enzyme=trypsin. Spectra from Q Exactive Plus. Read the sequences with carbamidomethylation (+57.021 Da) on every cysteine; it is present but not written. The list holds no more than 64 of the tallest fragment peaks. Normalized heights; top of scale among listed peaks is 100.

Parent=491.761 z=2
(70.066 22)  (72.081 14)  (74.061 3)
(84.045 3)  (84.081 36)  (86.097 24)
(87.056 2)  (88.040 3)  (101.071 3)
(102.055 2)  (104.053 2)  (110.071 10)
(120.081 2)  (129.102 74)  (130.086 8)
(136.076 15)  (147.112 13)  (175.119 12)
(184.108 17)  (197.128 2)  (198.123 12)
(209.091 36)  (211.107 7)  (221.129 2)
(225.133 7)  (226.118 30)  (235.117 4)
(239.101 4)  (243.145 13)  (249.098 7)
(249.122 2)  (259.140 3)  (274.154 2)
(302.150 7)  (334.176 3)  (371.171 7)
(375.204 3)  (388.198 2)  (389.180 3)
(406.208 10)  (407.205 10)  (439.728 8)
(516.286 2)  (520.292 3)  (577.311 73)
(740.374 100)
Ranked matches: {"NKYGIMTR": "high, 99%"}
Modifications: none
Formula: C42H71N13O12S
Theoretical neutral mass: 981.5066 Da
Backbone bonds with an ion: 5 of 7
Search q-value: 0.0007
Fragment annotation: 175.119 y_1, 407.205 y_3, 520.292 y_4, 577.311 y_5, 740.374 y_6, 243.145 b_2, 406.208 b_3, 259.140 y_2-NH3, 225.133 b_2-H2O, 226.118 b_2-NH3, 388.198 b_3-H2O, 389.180 b_3-NH3, 87.056 a_1, 334.176 int YGI, 74.061 imm T, 84.081 imm K-NH3, 86.097 imm L/I, 104.053 imm M, 136.076 imm Y